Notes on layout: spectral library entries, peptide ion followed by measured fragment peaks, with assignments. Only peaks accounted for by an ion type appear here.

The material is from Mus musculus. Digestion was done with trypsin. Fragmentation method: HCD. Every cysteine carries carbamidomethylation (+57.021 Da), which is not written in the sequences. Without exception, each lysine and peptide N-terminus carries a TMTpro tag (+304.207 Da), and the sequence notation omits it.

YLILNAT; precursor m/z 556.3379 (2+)
120.066 (5) "y1"
158.092 (8) "internal NA-CO"
173.092 (11) "y2-H2O"
186.087 (7) "internal NA"
191.103 (5) "y2"
199.180 (2) "internal LI-CO"
227.175 (1) "internal LI"
228.134 (14) "internal LN"
287.135 (7) "y3-H2O"
299.171 (2) "internal LNA"
305.214 (1) "cleaved tag"
341.218 (1) "internal ILN"
401.203 (2) "y4-NH3"
440.283 (2) "a1"
468.278 (18) "b1"
547.331 (1) "prec-H2O^2+"
553.367 (2) "a2"
581.362 (60) "b2"
666.451 (6) "a3"
694.445 (100) "b3"
779.535 (2) "a4"
807.530 (39) "b4"
893.577 (2) "a5"
921.573 (14) "b5"
Chance of being right: 0.99